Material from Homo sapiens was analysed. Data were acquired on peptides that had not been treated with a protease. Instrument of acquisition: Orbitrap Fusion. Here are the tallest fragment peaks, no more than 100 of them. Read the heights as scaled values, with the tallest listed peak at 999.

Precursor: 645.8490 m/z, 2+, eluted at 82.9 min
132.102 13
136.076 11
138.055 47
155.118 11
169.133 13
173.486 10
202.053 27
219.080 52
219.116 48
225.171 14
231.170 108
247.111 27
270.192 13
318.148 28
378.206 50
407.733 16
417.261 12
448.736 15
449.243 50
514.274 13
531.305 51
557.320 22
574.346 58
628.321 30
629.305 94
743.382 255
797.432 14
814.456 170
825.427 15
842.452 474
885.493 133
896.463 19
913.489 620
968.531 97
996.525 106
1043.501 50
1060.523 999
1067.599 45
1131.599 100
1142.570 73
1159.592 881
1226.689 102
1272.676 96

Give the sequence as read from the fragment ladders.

A neutral mass of 1289.683 Da follows from the precursor at m/z 645.8490 with charge 2+.

y ions read from the C-terminal end; the starting point is water plus a proton (19.018):
y1 132.102: +113.084 = L/I
y2 231.170: +99.068 = V
y3 378.206: +147.036 = M(+15.99)
y4 449.243: +71.037 = A
From the last y ion to the whole peptide (MH+): 841.45 = a gap, not read here

Starting from a proton (1.007), the b series reads from the N-terminus:
b2 270.192: +269.185 = tentatively L/I + R, order unknown
b3 417.261: +147.069 = F
b4 531.305: +114.044 = N
b6 743.382: +212.077 = tentatively D + P, order unknown
b7 842.452: +99.070 = V
b8 913.489: +71.037 = A
b9 1060.523: +147.034 = M(+15.99)
b10 1159.592: +99.069 = V
Last b -> MH+ - H2O (whole peptide): 113.09 = L/I

Result: {269.185}FN{212.077}VAM(ox)VL, incomplete where a mass is shown. Leu and Ile weigh the same, so both are written L.

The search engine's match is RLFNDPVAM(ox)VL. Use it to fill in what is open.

RL accounts for the 269.185 gap (calc. 269.185).
DP accounts for the 212.077 gap (calc. 212.080).
The whole peptide comes to 1289.680 Da, against 1289.683 measured.

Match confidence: very strong
Interpreted peaks: 1060.523 -> b(9); 1159.592 -> b(10); 913.489 -> b(8); 842.452 -> b(7); 743.382 -> b(6); 814.456 -> a(7); 885.493 -> a(8); 231.170 -> y(2); 996.525 -> b(9)-CH4SO; 1131.599 -> a(10); 629.305 -> b(5)-NH3; 1142.570 -> b(10)-NH3; 219.080 -> internal-AM(ox); 531.305 -> b(4); 1043.501 -> b(9)-NH3; 449.243 -> y(4); 378.206 -> y(3); 219.116 -> internal-M(ox)V-CO; 628.321 -> b(5)-H2O; 318.148 -> internal-VAM(ox); 247.111 -> internal-M(ox)V; 896.463 -> b(8)-NH3; 825.427 -> b(7)-NH3; 448.736 -> b(8)-NH3²⁺; 514.274 -> b(4)-NH3; 270.192 -> b(2); 132.102 -> y(1); 417.261 -> b(3)